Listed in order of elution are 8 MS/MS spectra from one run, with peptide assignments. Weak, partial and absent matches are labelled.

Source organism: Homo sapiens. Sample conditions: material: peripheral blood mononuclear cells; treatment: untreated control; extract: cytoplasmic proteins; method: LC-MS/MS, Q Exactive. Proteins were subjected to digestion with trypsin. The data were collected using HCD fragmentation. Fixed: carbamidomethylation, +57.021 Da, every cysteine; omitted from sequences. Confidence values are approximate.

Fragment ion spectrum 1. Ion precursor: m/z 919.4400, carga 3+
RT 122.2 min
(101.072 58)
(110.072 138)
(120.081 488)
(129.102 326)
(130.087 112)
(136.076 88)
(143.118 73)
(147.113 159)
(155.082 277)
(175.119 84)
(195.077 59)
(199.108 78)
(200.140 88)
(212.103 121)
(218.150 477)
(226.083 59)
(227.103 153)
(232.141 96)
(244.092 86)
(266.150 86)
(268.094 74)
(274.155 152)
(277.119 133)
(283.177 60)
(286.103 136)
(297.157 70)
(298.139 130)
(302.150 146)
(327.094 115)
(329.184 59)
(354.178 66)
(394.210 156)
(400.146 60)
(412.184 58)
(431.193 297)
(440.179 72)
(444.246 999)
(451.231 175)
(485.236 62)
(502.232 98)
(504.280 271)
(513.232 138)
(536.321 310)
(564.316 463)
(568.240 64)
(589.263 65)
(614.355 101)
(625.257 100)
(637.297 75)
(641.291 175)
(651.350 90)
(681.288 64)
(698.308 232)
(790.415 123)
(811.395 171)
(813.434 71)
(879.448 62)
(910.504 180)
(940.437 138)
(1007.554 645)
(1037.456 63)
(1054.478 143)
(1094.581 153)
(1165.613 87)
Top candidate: [Carbamyl]-M[Oxidation]DSNIQGIENPGFEASPPAQGIPEAK
Est. probability: 0.90
Theoretical neutral mass: 2755.2759 Da | Precursor neutral mass: 2755.298 Da
Fragment annotation:
(101.072 58) = imm Q
(110.072 138) = none
(120.081 488) = imm F
(129.102 326) = y1-H2O
(130.087 112) = y1-NH3
(136.076 88) = none
(143.118 73) = none
(147.113 159) = y1
(155.082 277) = none
(175.119 84) = none
(195.077 59) = none
(199.108 78) = none
(200.140 88) = y2-H2O
(212.103 121) = none
(218.150 477) = y2
(226.083 59) = none
(227.103 153) = none
(232.141 96) = none
(244.092 86) = none
(266.150 86) = PPA internal
(268.094 74) = none
(274.155 152) = none
(277.119 133) = none
(283.177 60) = none
(286.103 136) = none
(297.157 70) = PAQ internal
(298.139 130) = PEA internal
(302.150 146) = PGF internal
(327.094 115) = none
(329.184 59) = y3-H2O
(354.178 66) = PAQG internal
(394.210 156) = PPAQ internal
(400.146 60) = none
(412.184 58) = none
(431.193 297) = PGFE internal
(440.179 72) = none
(444.246 999) = y4
(451.231 175) = PPAQG internal
(485.236 62) = none
(502.232 98) = PGFEA internal
(504.280 271) = y10++
(513.232 138) = none
(536.321 310) = none
(564.316 463) = PPAQGI internal
(568.240 64) = none
(589.263 65) = PGFEAS internal
(614.355 101) = y6
(625.257 100) = none
(637.297 75) = none
(641.291 175) = none
(651.350 90) = none
(681.288 64) = none
(698.308 232) = none
(790.415 123) = none
(811.395 171) = none
(813.434 71) = y8
(879.448 62) = none
(910.504 180) = y9
(940.437 138) = none
(1007.554 645) = y10
(1037.456 63) = none
(1054.478 143) = none
(1094.581 153) = y11
(1165.613 87) = y12

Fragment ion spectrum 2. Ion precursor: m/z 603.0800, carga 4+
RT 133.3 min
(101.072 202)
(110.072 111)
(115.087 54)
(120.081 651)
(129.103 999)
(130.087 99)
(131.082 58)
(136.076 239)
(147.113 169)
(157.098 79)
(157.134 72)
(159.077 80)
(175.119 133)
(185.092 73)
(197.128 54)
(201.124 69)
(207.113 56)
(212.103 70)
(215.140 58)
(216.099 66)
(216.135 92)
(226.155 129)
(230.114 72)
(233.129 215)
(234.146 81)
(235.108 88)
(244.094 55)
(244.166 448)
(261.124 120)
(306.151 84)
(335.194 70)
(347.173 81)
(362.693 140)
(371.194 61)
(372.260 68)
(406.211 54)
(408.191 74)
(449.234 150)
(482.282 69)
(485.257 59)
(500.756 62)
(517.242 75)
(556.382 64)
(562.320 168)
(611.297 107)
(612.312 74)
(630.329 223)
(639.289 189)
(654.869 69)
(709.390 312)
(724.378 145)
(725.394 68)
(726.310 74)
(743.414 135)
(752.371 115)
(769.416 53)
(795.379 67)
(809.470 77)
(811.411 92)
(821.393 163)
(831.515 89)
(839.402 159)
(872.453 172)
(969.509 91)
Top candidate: KMQELLQTQDFSKFQALKPK as its M+1 isotope
Est. probability: 0.70
Not ruled out: KMQELLQ[Deamidated]TQDFSKFQALKPK, probability 0.20
Precursor neutral mass: 2408.291 Da (M+1 peak)
Fragment annotation under the best match:
(101.072 202) = imm Q
(110.072 111) = none
(115.087 54) = none
(120.081 651) = imm F
(129.103 999) = y1-H2O
(130.087 99) = y1-NH3
(131.082 58) = none
(136.076 239) = none
(147.113 169) = y1
(157.098 79) = none
(157.134 72) = none
(159.077 80) = none
(175.119 133) = none
(185.092 73) = none
(197.128 54) = none
(201.124 69) = none
(207.113 56) = none
(212.103 70) = none
(215.140 58) = none
(216.099 66) = none
(216.135 92) = none
(226.155 129) = y2-H2O
(230.114 72) = none
(233.129 215) = none
(234.146 81) = none
(235.108 88) = none
(244.094 55) = none
(244.166 448) = y2
(261.124 120) = none
(306.151 84) = none
(335.194 70) = none
(347.173 81) = FQA internal
(362.693 140) = none
(371.194 61) = QEL internal
(372.260 68) = y3
(406.211 54) = none
(408.191 74) = none
(449.234 150) = none
(482.282 69) = none
(485.257 59) = none
(500.756 62) = none
(517.242 75) = b4
(556.382 64) = y5
(562.320 168) = none
(611.297 107) = none
(612.312 74) = b5-H2O
(630.329 223) = b5
(639.289 189) = none
(654.869 69) = y11++
(709.390 312) = none
(724.378 145) = none
(725.394 68) = none
(726.310 74) = none
(743.414 135) = b6
(752.371 115) = none
(769.416 53) = y13++
(795.379 67) = none
(809.470 77) = none
(811.411 92) = none
(821.393 163) = none
(831.515 89) = y7
(839.402 159) = none
(872.453 172) = none
(969.509 91) = none

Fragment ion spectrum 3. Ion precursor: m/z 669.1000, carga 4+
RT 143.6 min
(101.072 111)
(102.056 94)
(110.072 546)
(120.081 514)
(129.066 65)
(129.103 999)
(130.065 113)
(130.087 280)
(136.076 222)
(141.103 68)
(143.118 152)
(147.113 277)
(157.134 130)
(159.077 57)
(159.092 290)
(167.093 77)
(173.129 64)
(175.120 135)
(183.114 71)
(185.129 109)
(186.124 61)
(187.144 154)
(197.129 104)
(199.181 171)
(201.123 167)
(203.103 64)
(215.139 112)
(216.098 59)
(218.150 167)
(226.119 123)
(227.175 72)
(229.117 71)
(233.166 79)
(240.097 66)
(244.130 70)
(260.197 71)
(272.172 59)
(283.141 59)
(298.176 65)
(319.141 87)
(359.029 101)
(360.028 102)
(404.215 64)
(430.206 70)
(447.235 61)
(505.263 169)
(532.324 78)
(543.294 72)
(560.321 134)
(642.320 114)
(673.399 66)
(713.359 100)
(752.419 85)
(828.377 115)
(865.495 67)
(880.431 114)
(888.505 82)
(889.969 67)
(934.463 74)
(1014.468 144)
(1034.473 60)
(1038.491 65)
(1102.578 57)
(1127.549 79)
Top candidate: KGNFILSAGVDKTTIIWDAHTGEAK as its M+1 isotope
Est. probability: 0.90
Theoretical neutral mass: 2671.3970 Da | Precursor neutral mass: 2672.371 Da (M+1 peak)
Fragment annotation:
(101.072 111) = AG-CO internal
(102.056 94) = imm E
(110.072 546) = imm H
(120.081 514) = imm F
(129.066 65) = AG internal
(129.103 999) = y1-H2O
(130.065 113) = none
(130.087 280) = y1-NH3
(136.076 222) = none
(141.103 68) = none
(143.118 152) = none
(147.113 277) = y1
(157.134 130) = none
(159.077 57) = SA internal
(159.092 290) = imm W
(167.093 77) = none
(173.129 64) = none
(175.120 135) = none
(183.114 71) = none
(185.129 109) = none
(186.124 61) = b2
(187.144 154) = TI-CO internal
(197.129 104) = TI-H2O internal
(199.181 171) = IL-CO internal
(201.123 167) = y2-NH3
(203.103 64) = TT internal
(215.139 112) = TI internal
(216.098 59) = SAG internal
(218.150 167) = y2
(226.119 123) = none
(227.175 72) = IL internal
(229.117 71) = none
(233.166 79) = none
(240.097 66) = none
(244.130 70) = y5-H2O++
(260.197 71) = none
(272.172 59) = a3
(283.141 59) = b3-NH3
(298.176 65) = none
(319.141 87) = GNF internal
(359.029 101) = none
(360.028 102) = none
(404.215 64) = y4
(430.206 70) = b4-NH3
(447.235 61) = b4
(505.263 169) = y5
(532.324 78) = a5
(543.294 72) = b5-NH3
(560.321 134) = b5
(642.320 114) = y6
(673.399 66) = b6
(713.359 100) = y7
(752.419 85) = none
(828.377 115) = y8
(865.495 67) = none
(880.431 114) = none
(888.505 82) = b9
(889.969 67) = none
(934.463 74) = none
(1014.468 144) = y9
(1034.473 60) = none
(1038.491 65) = none
(1102.578 57) = b11
(1127.549 79) = y10

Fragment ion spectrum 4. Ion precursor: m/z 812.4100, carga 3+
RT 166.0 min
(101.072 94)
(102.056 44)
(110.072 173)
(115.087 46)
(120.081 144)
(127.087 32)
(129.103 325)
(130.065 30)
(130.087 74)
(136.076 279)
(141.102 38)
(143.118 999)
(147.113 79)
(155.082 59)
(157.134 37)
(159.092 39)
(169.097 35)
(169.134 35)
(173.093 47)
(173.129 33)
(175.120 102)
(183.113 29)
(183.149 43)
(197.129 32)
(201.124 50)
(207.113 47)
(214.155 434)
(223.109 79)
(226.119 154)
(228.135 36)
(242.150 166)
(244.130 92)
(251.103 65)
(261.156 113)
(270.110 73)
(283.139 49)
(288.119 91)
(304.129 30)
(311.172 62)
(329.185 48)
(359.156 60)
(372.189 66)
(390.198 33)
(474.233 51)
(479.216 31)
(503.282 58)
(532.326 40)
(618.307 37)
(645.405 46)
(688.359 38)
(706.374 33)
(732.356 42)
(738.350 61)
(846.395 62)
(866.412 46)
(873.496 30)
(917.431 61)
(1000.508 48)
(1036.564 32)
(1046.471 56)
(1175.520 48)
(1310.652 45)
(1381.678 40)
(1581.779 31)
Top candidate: ATDAVGPQ[Deamidated]LSLANCYEVLSAAKR
Est. probability: 0.75
Not ruled out: ATDAVGPQLSLANCYEVLSAAKR as its M+1 isotope, probability 0.15
Precursor neutral mass: 2434.208 Da
Fragment annotation under the best match:
(101.072 94) = none
(102.056 44) = imm E
(110.072 173) = none
(115.087 46) = none
(120.081 144) = none
(127.087 32) = none
(129.103 325) = none
(130.065 30) = none
(130.087 74) = none
(136.076 279) = imm Y
(141.102 38) = none
(143.118 999) = none
(147.113 79) = none
(155.082 59) = b2-H2O
(157.134 37) = none
(159.092 39) = none
(169.097 35) = none
(169.134 35) = none
(173.093 47) = b2
(173.129 33) = none
(175.120 102) = y1
(183.113 29) = none
(183.149 43) = none
(197.129 32) = none
(201.124 50) = none
(207.113 47) = none
(214.155 434) = none
(223.109 79) = none
(226.119 154) = none
(228.135 36) = none
(242.150 166) = none
(244.130 92) = none
(251.103 65) = none
(261.156 113) = none
(270.110 73) = b3-H2O
(283.139 49) = none
(288.119 91) = b3
(304.129 30) = none
(311.172 62) = none
(329.185 48) = none
(359.156 60) = b4
(372.189 66) = none
(390.198 33) = none
(474.233 51) = none
(479.216 31) = none
(503.282 58) = none
(532.326 40) = y5
(618.307 37) = none
(645.405 46) = y6
(688.359 38) = none
(706.374 33) = none
(732.356 42) = none
(738.350 61) = none
(846.395 62) = none
(866.412 46) = none
(873.496 30) = none
(917.431 61) = none
(1000.508 48) = none
(1036.564 32) = y9
(1046.471 56) = none
(1175.520 48) = none
(1310.652 45) = y11
(1381.678 40) = y12
(1581.779 31) = y14

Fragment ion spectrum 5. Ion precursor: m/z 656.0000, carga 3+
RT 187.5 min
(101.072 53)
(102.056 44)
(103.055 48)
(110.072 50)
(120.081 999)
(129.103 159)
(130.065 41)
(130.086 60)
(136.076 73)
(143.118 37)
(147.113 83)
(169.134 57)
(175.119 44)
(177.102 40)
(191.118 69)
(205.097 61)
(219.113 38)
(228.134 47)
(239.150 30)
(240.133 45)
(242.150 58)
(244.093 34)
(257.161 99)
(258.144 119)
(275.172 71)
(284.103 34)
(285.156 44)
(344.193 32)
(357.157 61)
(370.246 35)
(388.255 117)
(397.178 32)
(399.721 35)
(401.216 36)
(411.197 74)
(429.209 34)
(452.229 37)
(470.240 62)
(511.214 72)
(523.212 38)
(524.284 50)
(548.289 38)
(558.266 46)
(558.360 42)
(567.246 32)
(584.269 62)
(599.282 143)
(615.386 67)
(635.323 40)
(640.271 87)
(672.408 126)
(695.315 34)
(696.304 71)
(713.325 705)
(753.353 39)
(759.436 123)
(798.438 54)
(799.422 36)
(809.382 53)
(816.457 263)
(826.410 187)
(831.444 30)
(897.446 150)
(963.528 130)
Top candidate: [Acetyl]-M[Oxidation]WSIENIAFGSGGGLLQK
Est. probability: 0.90
Theoretical neutral mass: 1964.9666 Da | Precursor neutral mass: 1964.978 Da
Fragment annotation:
(101.072 53) = imm Q
(102.056 44) = imm E
(103.055 48) = none
(110.072 50) = none
(120.081 999) = imm F
(129.103 159) = y1-H2O
(130.065 41) = none
(130.086 60) = y1-NH3
(136.076 73) = none
(143.118 37) = none
(147.113 83) = y1
(169.134 57) = none
(175.119 44) = none
(177.102 40) = FG-CO internal
(191.118 69) = AF-CO internal
(205.097 61) = FG internal
(219.113 38) = AF internal
(228.134 47) = NI internal
(239.150 30) = none
(240.133 45) = none
(242.150 58) = LQ internal
(244.093 34) = EN internal
(257.161 99) = y2-H2O
(258.144 119) = y2-NH3
(275.172 71) = y2
(284.103 34) = none
(285.156 44) = GGGL internal
(344.193 32) = none
(357.157 61) = none
(370.246 35) = y3-H2O
(388.255 117) = y3
(397.178 32) = none
(399.721 35) = none
(401.216 36) = none
(411.197 74) = none
(429.209 34) = none
(452.229 37) = none
(470.240 62) = none
(511.214 72) = none
(523.212 38) = none
(524.284 50) = none
(548.289 38) = none
(558.266 46) = none
(558.360 42) = y5
(567.246 32) = none
(584.269 62) = none
(599.282 143) = none
(615.386 67) = y6
(635.323 40) = none
(640.271 87) = none
(672.408 126) = y7
(695.315 34) = none
(696.304 71) = none
(713.325 705) = none
(753.353 39) = none
(759.436 123) = y8
(798.438 54) = none
(799.422 36) = none
(809.382 53) = none
(816.457 263) = y9
(826.410 187) = none
(831.444 30) = none
(897.446 150) = none
(963.528 130) = y10

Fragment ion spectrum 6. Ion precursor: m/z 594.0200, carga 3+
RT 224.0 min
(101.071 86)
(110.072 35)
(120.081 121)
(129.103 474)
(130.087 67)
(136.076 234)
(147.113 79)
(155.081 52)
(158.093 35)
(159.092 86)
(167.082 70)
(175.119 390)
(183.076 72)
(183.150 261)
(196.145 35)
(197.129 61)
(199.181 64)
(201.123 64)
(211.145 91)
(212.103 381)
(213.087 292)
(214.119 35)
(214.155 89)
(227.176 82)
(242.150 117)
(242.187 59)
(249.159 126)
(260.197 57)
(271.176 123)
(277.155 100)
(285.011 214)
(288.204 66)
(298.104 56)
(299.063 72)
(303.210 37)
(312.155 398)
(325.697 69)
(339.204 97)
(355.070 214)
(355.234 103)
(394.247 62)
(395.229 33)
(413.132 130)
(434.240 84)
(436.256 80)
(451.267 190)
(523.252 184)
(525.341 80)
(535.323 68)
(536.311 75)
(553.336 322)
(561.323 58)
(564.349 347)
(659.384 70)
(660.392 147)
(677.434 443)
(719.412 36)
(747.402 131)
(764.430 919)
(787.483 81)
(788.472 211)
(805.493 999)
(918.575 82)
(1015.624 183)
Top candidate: KLPDVPNPLQILYIR as its M+1 isotope
Est. probability: 0.90
Theoretical neutral mass: 1778.0454 Da | Precursor neutral mass: 1779.038 Da (M+1 peak)
Fragment annotation:
(101.071 86) = imm Q
(110.072 35) = none
(120.081 121) = none
(129.103 474) = none
(130.087 67) = none
(136.076 234) = imm Y
(147.113 79) = none
(155.081 52) = none
(158.093 35) = y1-NH3
(159.092 86) = none
(167.082 70) = none
(175.119 390) = y1
(183.076 72) = none
(183.150 261) = LP-CO internal
(196.145 35) = none
(197.129 61) = VP internal
(199.181 64) = IL-CO internal
(201.123 64) = none
(211.145 91) = LP internal
(212.103 381) = PN internal
(213.087 292) = PD internal
(214.119 35) = none
(214.155 89) = LQ-CO internal
(227.176 82) = IL internal
(242.150 117) = LQ internal
(242.187 59) = b2
(249.159 126) = LY-CO internal
(260.197 57) = none
(271.176 123) = y2-NH3
(277.155 100) = LY internal
(285.011 214) = none
(288.204 66) = y2
(298.104 56) = none
(299.063 72) = none
(303.210 37) = none
(312.155 398) = PDV internal
(325.697 69) = b6++
(339.204 97) = PLQ internal
(355.070 214) = none
(355.234 103) = LQI internal
(394.247 62) = none
(395.229 33) = none
(413.132 130) = none
(434.240 84) = y3-NH3
(436.256 80) = b4-H2O
(451.267 190) = y3
(523.252 184) = PDVPN internal
(525.341 80) = a5
(535.323 68) = b5-H2O
(536.311 75) = b5-NH3
(553.336 322) = b5
(561.323 58) = none
(564.349 347) = y4
(659.384 70) = none
(660.392 147) = none
(677.434 443) = y5
(719.412 36) = none
(747.402 131) = b7-NH3
(764.430 919) = b7
(787.483 81) = none
(788.472 211) = y6-NH3
(805.493 999) = y6
(918.575 82) = y7
(1015.624 183) = y8

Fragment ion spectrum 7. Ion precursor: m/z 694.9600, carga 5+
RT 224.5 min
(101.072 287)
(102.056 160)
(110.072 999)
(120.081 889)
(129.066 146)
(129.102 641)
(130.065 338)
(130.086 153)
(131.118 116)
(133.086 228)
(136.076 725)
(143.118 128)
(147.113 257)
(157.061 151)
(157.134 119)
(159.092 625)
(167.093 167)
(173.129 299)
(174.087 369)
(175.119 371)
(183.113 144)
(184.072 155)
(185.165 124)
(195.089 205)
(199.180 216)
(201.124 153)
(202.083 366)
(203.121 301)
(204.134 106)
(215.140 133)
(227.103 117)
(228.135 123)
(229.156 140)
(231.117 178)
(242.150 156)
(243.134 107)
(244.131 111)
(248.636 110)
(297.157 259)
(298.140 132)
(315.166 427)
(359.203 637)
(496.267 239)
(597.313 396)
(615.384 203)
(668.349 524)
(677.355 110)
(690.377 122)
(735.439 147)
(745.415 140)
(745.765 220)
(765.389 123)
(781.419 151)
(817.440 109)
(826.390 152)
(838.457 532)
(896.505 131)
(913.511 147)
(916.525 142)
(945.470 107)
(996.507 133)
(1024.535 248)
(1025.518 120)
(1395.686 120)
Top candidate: NSILQGSVHTGFSLLVQ[Deamidated]GHVEELWGLATHPSR
Est. probability: 0.50
Not ruled out: NSILQGSVHTGFSLLVQGHVEELWGLATHPSR as its M+1 isotope, probability 0.25; NSILQ[Deamidated]GSVHTGFSLLVQGHVEELWGLATHPSR, probability 0.20
Precursor neutral mass: 3469.764 Da
Fragment annotation under the best match:
(101.072 287) = imm Q
(102.056 160) = imm E
(110.072 999) = imm H
(120.081 889) = imm F
(129.066 146) = none
(129.102 641) = none
(130.065 338) = none
(130.086 153) = none
(131.118 116) = none
(133.086 228) = none
(136.076 725) = none
(143.118 128) = none
(147.113 257) = none
(157.061 151) = none
(157.134 119) = none
(159.092 625) = imm W
(167.093 167) = GH-CO internal
(173.129 299) = SI-CO internal
(174.087 369) = a2
(175.119 371) = y1
(183.113 144) = SI-H2O internal
(184.072 155) = b2-H2O
(185.165 124) = none
(195.089 205) = GH internal
(199.180 216) = none
(201.124 153) = SI internal
(202.083 366) = b2
(203.121 301) = none
(204.134 106) = none
(215.140 133) = EL-CO internal
(227.103 117) = none
(228.135 123) = none
(229.156 140) = none
(231.117 178) = none
(242.150 156) = LQ internal
(243.134 107) = EL internal
(244.131 111) = GSV internal
(248.636 110) = y4++
(297.157 259) = b3-H2O
(298.140 132) = b3-NH3
(315.166 427) = b3
(359.203 637) = y3
(496.267 239) = y4
(597.313 396) = y5
(615.384 203) = none
(668.349 524) = y6
(677.355 110) = y18+++
(690.377 122) = none
(735.439 147) = none
(745.415 140) = none
(745.765 220) = none
(765.389 123) = none
(781.419 151) = none
(817.440 109) = none
(826.390 152) = none
(838.457 532) = y8
(896.505 131) = none
(913.511 147) = none
(916.525 142) = none
(945.470 107) = none
(996.507 133) = none
(1024.535 248) = y9
(1025.518 120) = none
(1395.686 120) = none

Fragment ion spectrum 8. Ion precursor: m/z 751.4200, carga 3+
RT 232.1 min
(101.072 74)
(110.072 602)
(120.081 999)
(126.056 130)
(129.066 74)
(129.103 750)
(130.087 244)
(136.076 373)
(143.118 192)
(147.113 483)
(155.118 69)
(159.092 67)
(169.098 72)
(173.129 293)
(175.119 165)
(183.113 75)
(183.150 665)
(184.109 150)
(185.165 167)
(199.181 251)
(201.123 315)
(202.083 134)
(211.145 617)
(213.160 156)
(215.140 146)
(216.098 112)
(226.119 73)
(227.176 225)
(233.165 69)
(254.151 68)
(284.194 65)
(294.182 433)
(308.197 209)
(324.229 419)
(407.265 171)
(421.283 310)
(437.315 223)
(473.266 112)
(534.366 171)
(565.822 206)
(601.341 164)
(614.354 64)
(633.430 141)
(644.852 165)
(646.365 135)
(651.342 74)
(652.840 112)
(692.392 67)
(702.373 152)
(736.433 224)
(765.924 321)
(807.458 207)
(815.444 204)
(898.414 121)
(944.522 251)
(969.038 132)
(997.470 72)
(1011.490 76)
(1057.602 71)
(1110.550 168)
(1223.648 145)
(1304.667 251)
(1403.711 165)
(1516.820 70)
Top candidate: ISNPPILLVCSLHASLEIFK as its M+1 isotope
Est. probability: 0.45
Not ruled out: ISN[Deamidated]PPILLVCSLHASLEIFK, probability 0.40
Precursor neutral mass: 2251.238 Da (M+1 peak)
Fragment annotation under the best match:
(101.072 74) = none
(110.072 602) = imm H
(120.081 999) = imm F
(126.056 130) = none
(129.066 74) = none
(129.103 750) = y1-H2O
(130.087 244) = y1-NH3
(136.076 373) = none
(143.118 192) = none
(147.113 483) = y1
(155.118 69) = none
(159.092 67) = none
(169.098 72) = none
(173.129 293) = a2
(175.119 165) = none
(183.113 75) = b2-H2O
(183.150 665) = none
(184.109 150) = none
(185.165 167) = none
(199.181 251) = none
(201.123 315) = b2
(202.083 134) = none
(211.145 617) = none
(213.160 156) = none
(215.140 146) = none
(216.098 112) = none
(226.119 73) = none
(227.176 225) = none
(233.165 69) = none
(254.151 68) = none
(284.194 65) = none
(294.182 433) = y2
(308.197 209) = PPI internal
(324.229 419) = PIL internal
(407.265 171) = y3
(421.283 310) = PPIL internal
(437.315 223) = PILL internal
(473.266 112) = none
(534.366 171) = PPILL internal
(565.822 206) = none
(601.341 164) = none
(614.354 64) = none
(633.430 141) = PPILLV internal
(644.852 165) = none
(646.365 135) = y17+++
(651.342 74) = none
(652.840 112) = y11++
(692.392 67) = none
(702.373 152) = y12++
(736.433 224) = none
(765.924 321) = none
(807.458 207) = y7
(815.444 204) = none
(898.414 121) = none
(944.522 251) = y8
(969.038 132) = none
(997.470 72) = none
(1011.490 76) = none
(1057.602 71) = y9
(1110.550 168) = none
(1223.648 145) = none
(1304.667 251) = y11
(1403.711 165) = none
(1516.820 70) = y13